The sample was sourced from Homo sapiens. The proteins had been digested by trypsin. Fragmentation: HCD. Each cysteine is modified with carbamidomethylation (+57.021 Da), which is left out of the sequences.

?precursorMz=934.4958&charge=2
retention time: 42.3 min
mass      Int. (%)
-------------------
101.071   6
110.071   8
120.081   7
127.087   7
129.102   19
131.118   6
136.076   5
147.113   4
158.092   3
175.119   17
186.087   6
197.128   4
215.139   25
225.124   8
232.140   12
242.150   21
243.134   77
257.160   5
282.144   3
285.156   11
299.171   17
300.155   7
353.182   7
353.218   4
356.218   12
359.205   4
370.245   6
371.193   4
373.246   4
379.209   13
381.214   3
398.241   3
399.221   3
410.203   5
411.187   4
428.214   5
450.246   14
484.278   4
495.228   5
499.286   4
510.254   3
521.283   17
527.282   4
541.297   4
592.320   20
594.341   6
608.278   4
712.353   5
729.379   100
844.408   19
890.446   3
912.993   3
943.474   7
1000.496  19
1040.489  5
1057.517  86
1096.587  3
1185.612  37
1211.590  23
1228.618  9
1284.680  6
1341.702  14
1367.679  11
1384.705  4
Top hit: (carb)-LELQGVKGGVDHAAAFGR
Certainty: 60%
Close rivals: LELQGVK(carb)GGVDHAAAFGR - 35%
Too few site-determining ions to place the modification firmly.
Protein match: Glyoxalase domain-containing protein 4 (GLOD4, Q9HC38)
Taxon: Homo sapiens
Observed mass: 1866.977 Da
Assigned peaks under the best match:
m/z 729.379: y7
m/z 1057.517: y11
m/z 243.134: internal-EL
m/z 1185.612: y12
m/z 215.139: internal-EL-CO
m/z 242.150: internal-LQ
m/z 592.320: y6
m/z 844.408: y8
m/z 129.102: a1
m/z 1000.496: y10
m/z 175.119: y1
m/z 521.283: y5
m/z 299.171: internal-LQG
m/z 450.246: y4
m/z 1341.702: y14
m/z 379.209: y3
m/z 232.140: y2
m/z 285.156: internal-QGV
m/z 225.124: internal-EL-H2O
m/z 110.071: imm H
m/z 120.081: imm F
m/z 943.474: y9
m/z 353.182: internal-ELQ-H2O
m/z 101.071: imm Q
m/z 1284.680: y13
m/z 186.087: internal-QG
m/z 428.214: internal-ELQG
m/z 712.353: y7-NH3
m/z 1040.489: y11-NH3
m/z 371.193: internal-ELQ
m/z 527.282: b4
m/z 499.286: a4
m/z 510.254: b4-NH3
m/z 381.214: b3-H2O
m/z 158.092: y1-NH3
m/z 398.241: internal-LQGV
m/z 399.221: b3